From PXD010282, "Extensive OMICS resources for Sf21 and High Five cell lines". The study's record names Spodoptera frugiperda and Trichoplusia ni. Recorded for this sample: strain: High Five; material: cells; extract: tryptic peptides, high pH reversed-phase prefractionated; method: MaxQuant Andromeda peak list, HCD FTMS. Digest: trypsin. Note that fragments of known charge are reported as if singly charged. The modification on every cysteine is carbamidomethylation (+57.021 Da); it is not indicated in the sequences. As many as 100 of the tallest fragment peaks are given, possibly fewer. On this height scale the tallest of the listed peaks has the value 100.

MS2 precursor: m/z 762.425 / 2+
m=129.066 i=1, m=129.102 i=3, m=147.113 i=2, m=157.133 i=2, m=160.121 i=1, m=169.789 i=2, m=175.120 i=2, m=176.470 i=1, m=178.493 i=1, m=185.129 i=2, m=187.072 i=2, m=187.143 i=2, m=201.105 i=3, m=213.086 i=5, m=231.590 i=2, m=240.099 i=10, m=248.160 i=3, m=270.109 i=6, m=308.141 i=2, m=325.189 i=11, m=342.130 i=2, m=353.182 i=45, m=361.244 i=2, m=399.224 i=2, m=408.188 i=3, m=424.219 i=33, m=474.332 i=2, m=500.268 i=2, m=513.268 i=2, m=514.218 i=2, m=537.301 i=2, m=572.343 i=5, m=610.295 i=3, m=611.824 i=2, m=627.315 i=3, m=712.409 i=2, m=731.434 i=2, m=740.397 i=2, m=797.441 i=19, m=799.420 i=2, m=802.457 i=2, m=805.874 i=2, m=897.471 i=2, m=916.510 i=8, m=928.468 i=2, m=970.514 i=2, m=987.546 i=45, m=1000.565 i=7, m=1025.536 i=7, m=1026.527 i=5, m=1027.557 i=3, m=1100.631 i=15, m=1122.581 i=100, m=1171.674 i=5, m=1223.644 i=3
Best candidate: [Gln->pyro-Glu]-QQIAIANAQELLTK (firm, 99%)
Modifications: cyclisation to pyroglutamate on the N-terminus | Theoretical neutral mass: 1522.8355 Da | Explained intensity: 48% | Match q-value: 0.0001 | Neutral mass: 1522.835 Da
Peak labels: 129.102: y1-H2O | 147.113: y1 | 157.133: int. IA-CO | 185.129: int. IA | 240.099: b2 | 248.160: y2 | 325.189: a3 | 353.182: b3 | 361.244: y3 | 424.219: b4 | 474.332: y4 | 537.301: b5 | 731.434: y6 | 802.457: y7 | 916.510: y8 | 970.514: y9-NH3 | 987.546: y9 | 1100.631: y10 | 1171.674: y11